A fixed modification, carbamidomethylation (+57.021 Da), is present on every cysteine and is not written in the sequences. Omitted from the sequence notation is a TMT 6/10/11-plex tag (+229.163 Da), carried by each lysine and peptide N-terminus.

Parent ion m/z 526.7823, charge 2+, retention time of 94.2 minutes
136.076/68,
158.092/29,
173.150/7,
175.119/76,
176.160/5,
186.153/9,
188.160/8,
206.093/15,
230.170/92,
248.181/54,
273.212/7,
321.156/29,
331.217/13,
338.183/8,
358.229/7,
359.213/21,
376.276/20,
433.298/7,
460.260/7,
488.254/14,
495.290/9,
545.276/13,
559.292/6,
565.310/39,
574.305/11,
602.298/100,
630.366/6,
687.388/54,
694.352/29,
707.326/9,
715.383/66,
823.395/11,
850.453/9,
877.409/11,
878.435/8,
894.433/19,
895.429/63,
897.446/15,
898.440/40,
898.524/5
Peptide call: EEGGLYR
Confidence in the match: 99%
Modified residues: only the fixed ones
Chemical formula: C43[13C]4H74N11[15N]O15
Theoretical neutral mass: 1051.5501 Da
Precursor error: -0.1 ppm
Share of listed intensity explained: 66%
Bonds covered: 6 of 6
Species: Homo sapiens
Fragment assignments:
136.076/68 immonium Y,
158.092/29 y1-NH3,
173.150/7 unassigned,
175.119/76 y1,
176.160/5 unassigned,
186.153/9 unassigned,
188.160/8 unassigned,
206.093/15 unassigned,
230.170/92 cleaved tag,
248.181/54 unassigned,
273.212/7 unassigned,
321.156/29 y2-NH3,
331.217/13 a1,
338.183/8 y2,
358.229/7 unassigned,
359.213/21 b1,
376.276/20 unassigned,
433.298/7 unassigned,
460.260/7 a2,
488.254/14 b2,
495.290/9 unassigned,
545.276/13 b3,
559.292/6 unassigned,
565.310/39 y5,
574.305/11 a4,
602.298/100 b4,
630.366/6 unassigned,
687.388/54 a5,
694.352/29 y6,
707.326/9 unassigned,
715.383/66 b5,
823.395/11 unassigned,
850.453/9 unassigned,
877.409/11 unassigned,
878.435/8 unassigned,
894.433/19 unassigned,
895.429/63 unassigned,
897.446/15 unassigned,
898.440/40 unassigned,
898.524/5 unassigned

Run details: The sample was obtained from Homo sapiens. The sample: material: lung tissue; clinical group: never-smoker lung adenocarcinoma without EGFR or ALK alteration; extract: tryptic peptides, high-pH reversed-phase fraction, global proteome; fraction: 9. For digestion, trypsin was used. Instrument and fragmentation method: Q Exactive, HCD.